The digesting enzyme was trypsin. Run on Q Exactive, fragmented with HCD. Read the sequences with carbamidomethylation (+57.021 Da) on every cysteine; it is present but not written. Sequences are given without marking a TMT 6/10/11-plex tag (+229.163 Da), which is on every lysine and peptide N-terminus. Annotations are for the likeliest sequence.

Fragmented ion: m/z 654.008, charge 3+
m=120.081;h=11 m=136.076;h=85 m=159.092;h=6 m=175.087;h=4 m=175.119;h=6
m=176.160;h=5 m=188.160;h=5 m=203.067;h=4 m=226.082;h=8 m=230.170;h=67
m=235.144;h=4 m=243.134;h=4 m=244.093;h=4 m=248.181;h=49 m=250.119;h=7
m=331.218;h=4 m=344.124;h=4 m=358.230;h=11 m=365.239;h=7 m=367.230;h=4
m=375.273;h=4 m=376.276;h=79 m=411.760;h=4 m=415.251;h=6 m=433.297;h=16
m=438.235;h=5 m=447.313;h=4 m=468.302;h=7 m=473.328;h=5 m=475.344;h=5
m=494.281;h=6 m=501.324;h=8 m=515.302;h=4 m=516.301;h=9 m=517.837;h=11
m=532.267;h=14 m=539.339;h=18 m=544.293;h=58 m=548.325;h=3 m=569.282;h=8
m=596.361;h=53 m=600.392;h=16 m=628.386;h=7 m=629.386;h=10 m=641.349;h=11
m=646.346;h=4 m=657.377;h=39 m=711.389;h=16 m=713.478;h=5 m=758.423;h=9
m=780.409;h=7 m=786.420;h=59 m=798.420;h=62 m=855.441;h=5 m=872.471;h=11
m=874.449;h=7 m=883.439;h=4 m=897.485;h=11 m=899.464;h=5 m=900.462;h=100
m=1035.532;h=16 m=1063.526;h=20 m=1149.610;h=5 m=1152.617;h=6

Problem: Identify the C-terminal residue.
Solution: That is lysine (K).

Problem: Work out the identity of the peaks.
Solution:
mz,ion
900.462,b6
136.076,imm Y
376.276,y1
230.170,cleaved tag
798.420,y5
786.420,b5
544.293,b3
596.361,y3
657.377,b4
1063.526,b7
539.339,y2
711.389,y4
1035.532,a7
358.230,b1
897.485,y6
872.471,a6
629.386,a4
758.423,a5
516.301,a3
226.082,internal EN-H2O
780.409,y5-H2O
415.251,b2
243.134,internal EL
244.093,internal EN
883.439,b6-NH3
203.067,internal SD

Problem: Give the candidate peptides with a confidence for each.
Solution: QGELENYVSDGYK (0.99)